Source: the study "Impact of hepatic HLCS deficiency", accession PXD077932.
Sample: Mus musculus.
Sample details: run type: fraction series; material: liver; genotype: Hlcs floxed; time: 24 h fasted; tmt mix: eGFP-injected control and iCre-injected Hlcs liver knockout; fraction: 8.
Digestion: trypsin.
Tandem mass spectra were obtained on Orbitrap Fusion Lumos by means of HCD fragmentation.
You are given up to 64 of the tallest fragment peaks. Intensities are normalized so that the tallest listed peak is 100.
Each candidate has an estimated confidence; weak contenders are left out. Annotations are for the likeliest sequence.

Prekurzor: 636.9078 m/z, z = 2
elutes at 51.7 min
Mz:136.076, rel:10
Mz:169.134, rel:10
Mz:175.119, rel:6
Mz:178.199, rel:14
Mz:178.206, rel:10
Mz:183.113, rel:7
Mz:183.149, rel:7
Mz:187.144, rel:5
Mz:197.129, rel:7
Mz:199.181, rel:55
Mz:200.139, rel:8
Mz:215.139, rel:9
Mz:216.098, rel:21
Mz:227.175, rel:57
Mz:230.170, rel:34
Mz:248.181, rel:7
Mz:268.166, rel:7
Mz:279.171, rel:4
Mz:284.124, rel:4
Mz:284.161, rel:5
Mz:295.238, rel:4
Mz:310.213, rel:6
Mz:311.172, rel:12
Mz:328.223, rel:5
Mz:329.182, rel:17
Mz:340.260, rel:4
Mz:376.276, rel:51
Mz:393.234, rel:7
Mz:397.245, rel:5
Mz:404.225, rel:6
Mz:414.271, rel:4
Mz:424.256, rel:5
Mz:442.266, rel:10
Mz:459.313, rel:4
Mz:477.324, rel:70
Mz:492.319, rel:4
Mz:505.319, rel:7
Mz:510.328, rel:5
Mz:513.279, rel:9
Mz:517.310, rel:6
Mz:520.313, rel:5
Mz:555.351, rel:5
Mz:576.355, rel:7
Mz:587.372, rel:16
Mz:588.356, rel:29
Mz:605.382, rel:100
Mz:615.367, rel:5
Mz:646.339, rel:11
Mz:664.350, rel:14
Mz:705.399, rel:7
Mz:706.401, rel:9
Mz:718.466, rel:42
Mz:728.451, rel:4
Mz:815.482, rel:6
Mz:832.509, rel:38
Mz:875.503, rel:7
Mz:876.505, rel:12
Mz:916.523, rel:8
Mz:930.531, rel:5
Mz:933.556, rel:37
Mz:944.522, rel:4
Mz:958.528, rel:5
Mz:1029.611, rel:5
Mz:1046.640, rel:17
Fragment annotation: 187.144 (int. LT-CO) | 197.129 (int. LT-H2O) | 199.181 (a2) | 215.139 (int. LT) | 216.098 (int. TN) | 227.175 (b2) | 230.170 (intact tag) | 310.213 (int. LLT-H2O) | 311.172 (int. LTN-H2O) | 328.223 (int. LLT) | 329.182 (int. LTN) | 340.260 (b3) | 376.276 (y1) | 442.266 (int. LLTN) | 459.313 (y2-H2O) | 477.324 (y2) | 555.351 (b5) | 587.372 (y3-H2O) | 588.356 (y3-NH3) | 605.382 (y3) | 718.466 (y4) | 815.482 (y5-NH3) | 832.509 (y5) | 916.523 (y6-NH3) | 933.556 (y6) | 1029.611 (y7-NH3) | 1046.640 (y7)
Potential peptides:
  ILLTNIQTK[TMT6plex], 99%
Chemical formula: C55[13C]4H106N13[15N]O16 | Precursor error: -0.4 ppm | Bonds covered: 7 of 8 | Observed mass: 1271.801 Da | Residues the ladder does not order: none